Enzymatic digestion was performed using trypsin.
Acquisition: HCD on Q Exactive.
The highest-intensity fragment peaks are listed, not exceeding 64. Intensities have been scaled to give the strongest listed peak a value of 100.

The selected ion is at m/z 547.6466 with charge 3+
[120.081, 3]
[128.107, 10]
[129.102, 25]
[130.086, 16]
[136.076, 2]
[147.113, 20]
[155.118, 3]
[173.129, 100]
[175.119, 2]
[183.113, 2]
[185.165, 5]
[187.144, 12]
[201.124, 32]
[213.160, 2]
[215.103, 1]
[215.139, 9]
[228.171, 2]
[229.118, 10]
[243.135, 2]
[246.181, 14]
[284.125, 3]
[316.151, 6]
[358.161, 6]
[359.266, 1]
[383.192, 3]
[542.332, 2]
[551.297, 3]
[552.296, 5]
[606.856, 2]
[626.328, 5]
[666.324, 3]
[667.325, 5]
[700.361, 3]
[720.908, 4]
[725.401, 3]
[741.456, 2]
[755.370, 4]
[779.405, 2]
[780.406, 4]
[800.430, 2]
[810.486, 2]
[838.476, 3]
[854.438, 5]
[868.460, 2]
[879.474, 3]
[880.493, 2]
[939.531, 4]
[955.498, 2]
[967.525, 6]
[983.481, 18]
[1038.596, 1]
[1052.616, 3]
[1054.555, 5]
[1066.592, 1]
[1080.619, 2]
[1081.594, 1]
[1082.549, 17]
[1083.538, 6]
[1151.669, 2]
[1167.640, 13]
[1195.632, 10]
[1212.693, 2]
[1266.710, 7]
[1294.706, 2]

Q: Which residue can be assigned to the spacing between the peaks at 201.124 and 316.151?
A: The separation is 115.027, consistent with aspartate (D) at residue mass 115.027.

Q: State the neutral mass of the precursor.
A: 1639.918 Da, i.e. (m/z − 1.00728) × 3.

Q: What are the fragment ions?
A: 147.113 -> y1 +K, 246.181 -> y2 +V, 359.266 -> y3 +I, 741.456 -> y7, 542.332 -> y10^2+ +VSR, 1212.693 -> y11 +E, 606.856 -> y11^2+, 720.908 -> y13^2+ +DL, 201.124 -> b2 +TV, 316.151 -> b3 +D, 1054.555 -> b10, 129.102 -> y1-H2O, 130.086 -> y1-NH3, 228.171 -> y2-H2O, 183.113 -> b2-H2O, 173.129 -> a2, 185.165 -> int(VI-CO), 213.160 -> int(VI), 215.103 -> int(VD), 215.139 -> int(LE-CO), 229.118 -> int(DL), 243.135 -> int(LE), 284.125 -> int(PGE), 358.161 -> int(DLE), 383.192 -> int(PGEV)

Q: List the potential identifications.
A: TVDLEVSRPGEVIVK
P(correct): 99%

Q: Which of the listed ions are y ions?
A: y1, y2, y3, y7, y10, y11 and y13.

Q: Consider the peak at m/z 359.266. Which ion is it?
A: m/z: 359.266 | Ion: y3 | Description: the last 3 residues (IVK), charge 1+

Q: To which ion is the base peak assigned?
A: The peak at m/z 173.129 is the ion a2, which here means the first 2 residues (TV), charge 1+, minus CO.